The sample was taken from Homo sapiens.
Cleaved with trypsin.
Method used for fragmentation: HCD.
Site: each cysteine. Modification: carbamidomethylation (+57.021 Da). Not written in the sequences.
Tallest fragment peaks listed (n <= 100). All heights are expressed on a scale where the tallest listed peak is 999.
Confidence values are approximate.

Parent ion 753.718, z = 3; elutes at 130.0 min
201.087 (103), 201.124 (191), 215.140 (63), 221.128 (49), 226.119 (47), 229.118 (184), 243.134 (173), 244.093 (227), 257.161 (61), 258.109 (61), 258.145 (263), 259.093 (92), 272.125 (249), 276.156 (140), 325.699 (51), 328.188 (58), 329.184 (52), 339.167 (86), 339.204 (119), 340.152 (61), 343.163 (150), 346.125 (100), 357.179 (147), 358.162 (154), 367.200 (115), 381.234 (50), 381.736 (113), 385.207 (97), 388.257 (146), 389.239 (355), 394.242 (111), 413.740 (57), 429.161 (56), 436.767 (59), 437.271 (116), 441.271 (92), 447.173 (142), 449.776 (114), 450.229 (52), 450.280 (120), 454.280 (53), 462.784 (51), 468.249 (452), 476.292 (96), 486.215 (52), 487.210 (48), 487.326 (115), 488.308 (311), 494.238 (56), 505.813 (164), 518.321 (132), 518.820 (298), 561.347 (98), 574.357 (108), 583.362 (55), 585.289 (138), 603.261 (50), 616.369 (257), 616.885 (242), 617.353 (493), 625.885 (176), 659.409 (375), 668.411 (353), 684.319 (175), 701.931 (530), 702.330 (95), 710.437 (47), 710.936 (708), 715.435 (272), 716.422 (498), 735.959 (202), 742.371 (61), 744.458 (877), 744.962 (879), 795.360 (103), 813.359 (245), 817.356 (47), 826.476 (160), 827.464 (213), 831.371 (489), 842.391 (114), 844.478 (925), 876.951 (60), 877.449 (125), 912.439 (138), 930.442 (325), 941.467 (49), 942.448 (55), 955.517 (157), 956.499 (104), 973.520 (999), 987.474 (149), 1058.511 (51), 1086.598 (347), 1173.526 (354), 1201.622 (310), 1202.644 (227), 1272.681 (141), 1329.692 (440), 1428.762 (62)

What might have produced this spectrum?
* EAALTSEEVGADLEQVEVLQ(deam)K, near certain

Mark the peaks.
- 276.156: y2
- 389.239: y3
- 488.308: y4
- 617.353: y5
- 716.422: y6
- 844.478: y7
- 973.520: y8
- 1086.598: y9
- 1201.622: y10
- 1272.681: y11
- 1329.692: y12
- 1428.762: y13
- 201.087: b2
- 272.125: b3
- 385.207: b4
- 702.330: b7
- 831.371: b8
- 930.442: b9
- 987.474: b10
- 1058.511: b11
- 1173.526: b12
- 258.145: y2-H2O
- 826.476: y7-H2O
- 413.740: y7-H2O(2+)
- 955.517: y8-H2O
- 956.499: y8-NH3
- 367.200: b4-H2O
- 468.249: b5-H2O
- 684.319: b7-H2O
- 813.359: b8-H2O
- 912.439: b9-H2O
- 201.124: int EV-CO
- 215.140: int LT
- 229.118: int EV
- 243.134: int LE
- 244.093: int GAD
- 258.109: int EQ
- 259.093: int EE
- 328.188: int VEV
- 339.167: int EQV-H2O
- 340.152: int EEV-H2O
- 343.163: int VGAD
- 346.125: int SEE
- 357.179: int EQV
- 358.162: int EEV
- 441.271: int VEVL
- 447.173: int TSEE

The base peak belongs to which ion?
The ion y8 accounts for m/z 973.520: the last 8 residues (EQVEVLQK), charge 1+.

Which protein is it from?
Spectrin alpha chain, non-erythrocytic 1 (SPTAN1, Q13813), residues 1111 to 1131.

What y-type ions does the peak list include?
y2, y3, y4, y5, y6, y7, y8, y9, y10, y11, y12 and y13.